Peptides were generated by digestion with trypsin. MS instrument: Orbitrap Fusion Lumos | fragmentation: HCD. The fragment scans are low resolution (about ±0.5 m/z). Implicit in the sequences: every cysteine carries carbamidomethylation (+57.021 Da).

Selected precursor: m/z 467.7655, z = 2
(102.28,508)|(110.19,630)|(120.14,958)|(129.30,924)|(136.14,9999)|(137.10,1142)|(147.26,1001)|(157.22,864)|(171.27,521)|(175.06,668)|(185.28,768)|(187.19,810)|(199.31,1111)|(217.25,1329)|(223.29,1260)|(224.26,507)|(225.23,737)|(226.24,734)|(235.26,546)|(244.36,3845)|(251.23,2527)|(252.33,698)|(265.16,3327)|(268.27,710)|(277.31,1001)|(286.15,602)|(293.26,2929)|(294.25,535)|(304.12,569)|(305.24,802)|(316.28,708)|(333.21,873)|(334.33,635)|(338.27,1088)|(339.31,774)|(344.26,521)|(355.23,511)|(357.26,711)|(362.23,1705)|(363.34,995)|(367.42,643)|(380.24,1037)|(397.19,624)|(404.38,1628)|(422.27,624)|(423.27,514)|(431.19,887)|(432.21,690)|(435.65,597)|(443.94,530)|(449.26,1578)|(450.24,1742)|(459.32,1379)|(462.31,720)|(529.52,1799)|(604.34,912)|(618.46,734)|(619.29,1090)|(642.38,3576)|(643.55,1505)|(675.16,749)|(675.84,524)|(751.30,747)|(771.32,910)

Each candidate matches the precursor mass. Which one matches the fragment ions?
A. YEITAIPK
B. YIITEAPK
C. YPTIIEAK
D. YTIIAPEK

A
Matches (b and y ions) = 8 for A, 5 for B, 3 for C and 4 for D.

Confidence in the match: 0.98
Peak identities: 129.30 y1-H2O, 147.26 y1, 244.36 y2, 265.16 a2, 293.26 b2, 357.26 y3, 529.52 y5, 642.38 y6, 643.55 y6 M+1